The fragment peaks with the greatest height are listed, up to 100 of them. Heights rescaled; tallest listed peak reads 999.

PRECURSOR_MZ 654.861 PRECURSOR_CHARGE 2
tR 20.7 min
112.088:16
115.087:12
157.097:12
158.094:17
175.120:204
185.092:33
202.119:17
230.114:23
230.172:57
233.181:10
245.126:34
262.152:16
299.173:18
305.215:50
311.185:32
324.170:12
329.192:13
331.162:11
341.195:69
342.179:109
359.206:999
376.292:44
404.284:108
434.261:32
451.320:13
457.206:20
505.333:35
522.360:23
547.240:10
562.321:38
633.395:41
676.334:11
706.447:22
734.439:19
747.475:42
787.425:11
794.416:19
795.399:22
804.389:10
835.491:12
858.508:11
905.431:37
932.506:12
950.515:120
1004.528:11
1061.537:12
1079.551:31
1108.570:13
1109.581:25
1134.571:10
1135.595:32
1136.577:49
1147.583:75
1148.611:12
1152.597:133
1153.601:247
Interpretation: (+304.21)-VTQTTDPSR, probability 0.99
Modified residues: a TMTpro tag on the N-terminus
Formula: C48[13C]7H94N14[15N]2O20
Theoretical neutral mass: 1307.7006 Da
Explained intensity: 67%
Bond coverage: 8 of 8
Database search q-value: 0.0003
Taxon: Mus musculus
Precursor neutral mass: 1307.707 Da
Order not shown by the fragments: none
Assigned peaks:
imm(R-NH3)	112.09
int. PS-CO	157.10
y1-NH3	158.09
y1	175.12
int. PS	185.09
int. TQ-CO	202.12
int. TQ	230.11
y2-NH3	245.13
y2	262.15
whole tag	305.22
int. TQT	331.16
y3-H2O	341.20
y3-NH3	342.18
y3	359.21
a1	376.29
b1	404.28
y4-NH3	457.21
b2	505.33
b3	633.40
y6	676.33
a4	706.45
b4	734.44
y7	804.39
b5	835.49
y8	905.43
b6-H2O	932.51
b6	950.52

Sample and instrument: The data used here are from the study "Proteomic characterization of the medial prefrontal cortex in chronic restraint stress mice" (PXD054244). The sample was prepared from Mus musculus. The sample: material: medial prefrontal cortex. Digestion of the proteins employed trypsin. Instrument of acquisition: Orbitrap Fusion Lumos.